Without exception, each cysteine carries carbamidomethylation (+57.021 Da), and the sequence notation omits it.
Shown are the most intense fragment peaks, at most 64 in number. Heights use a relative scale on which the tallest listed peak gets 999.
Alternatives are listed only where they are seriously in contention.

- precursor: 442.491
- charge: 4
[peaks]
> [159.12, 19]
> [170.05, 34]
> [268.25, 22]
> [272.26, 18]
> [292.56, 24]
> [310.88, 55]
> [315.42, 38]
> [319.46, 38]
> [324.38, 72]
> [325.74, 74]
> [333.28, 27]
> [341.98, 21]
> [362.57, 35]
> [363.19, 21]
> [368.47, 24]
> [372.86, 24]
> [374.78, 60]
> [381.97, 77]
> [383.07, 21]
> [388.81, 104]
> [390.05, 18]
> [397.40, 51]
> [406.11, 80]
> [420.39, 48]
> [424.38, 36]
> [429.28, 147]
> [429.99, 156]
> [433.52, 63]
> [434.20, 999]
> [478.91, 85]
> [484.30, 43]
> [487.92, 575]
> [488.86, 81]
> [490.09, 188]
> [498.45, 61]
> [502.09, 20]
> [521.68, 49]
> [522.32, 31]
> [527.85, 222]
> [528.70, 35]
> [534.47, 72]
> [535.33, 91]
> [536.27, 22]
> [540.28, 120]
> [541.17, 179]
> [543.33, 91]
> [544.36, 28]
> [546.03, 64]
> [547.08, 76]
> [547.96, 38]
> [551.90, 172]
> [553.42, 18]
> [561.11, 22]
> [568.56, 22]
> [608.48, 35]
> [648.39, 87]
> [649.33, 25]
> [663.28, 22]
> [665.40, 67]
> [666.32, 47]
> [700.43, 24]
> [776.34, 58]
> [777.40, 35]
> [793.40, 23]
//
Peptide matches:
* WIHDLQVIDKEKDK [very high]
Modifications: none; Formula: C80H127N21O24; Neutral mass: 1765.935 Da; Order not shown by the fragments: H3-D4, V7-D13
What each peak is: y8++ at 487.92, y10++ at 608.48, y10+++ at 406.11, y12+++ at 490.09, y13+++ at 527.85, b5 at 665.40, b6 at 793.40, b13+++ at 541.17, y7-H2O++ at 429.28, y8-H2O++ at 478.91, y9++ or b9-H2O++ at 551.90

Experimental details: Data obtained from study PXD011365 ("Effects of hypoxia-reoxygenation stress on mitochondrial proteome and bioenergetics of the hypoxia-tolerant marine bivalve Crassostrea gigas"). Origin (species): Magallana gigas. The study asks how hypoxia-reoxygenation stress changes mitochondrial function and the mitochondrial proteome and phosphoproteome of the hypoxia-tolerant Pacific oyster. Gill mitochondria from oysters exposed to normoxia (control), 24 h hypoxia, or hypoxia followed by 1 h reoxygenation were analysed. Total mitochondrial proteome (n=3 per condition) and phosphoprotein-enriched fractions (n=5 per condition) were measured. Sample details: material: gill mitochondria; extract: phosphoprotein-enriched mitochondrial proteins. The digest was prepared with trypsin. Fragment masses are of low resolution, good to about 0.5 m/z.